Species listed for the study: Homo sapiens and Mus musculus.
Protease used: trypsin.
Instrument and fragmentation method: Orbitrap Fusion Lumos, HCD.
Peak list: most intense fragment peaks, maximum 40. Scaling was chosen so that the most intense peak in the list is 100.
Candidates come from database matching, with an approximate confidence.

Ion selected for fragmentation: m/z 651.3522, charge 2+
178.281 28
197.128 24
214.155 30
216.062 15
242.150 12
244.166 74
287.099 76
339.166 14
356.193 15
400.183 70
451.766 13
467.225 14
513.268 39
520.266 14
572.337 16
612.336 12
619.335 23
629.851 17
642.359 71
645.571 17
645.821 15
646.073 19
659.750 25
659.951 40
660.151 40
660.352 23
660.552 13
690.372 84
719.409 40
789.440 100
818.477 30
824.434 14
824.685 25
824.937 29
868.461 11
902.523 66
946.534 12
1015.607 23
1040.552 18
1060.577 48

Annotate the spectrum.
216.062: b2, 242.150: GAL internal, 287.099: b3, 400.183: b4, 451.766: y8++, 513.268: b5, 520.266: y4, 572.337: y11++, 612.336: b6, 619.335: y5, 690.372: y6, 789.440: y7, 902.523: y8, 1015.607: y9

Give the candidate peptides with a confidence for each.
(+43.01)-DGALLVAVC(+57.02)RGK (85%)

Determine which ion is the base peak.
m/z 789.440 is identified as y7, representing the last 7 residues (VAVCRGK), charge 1+.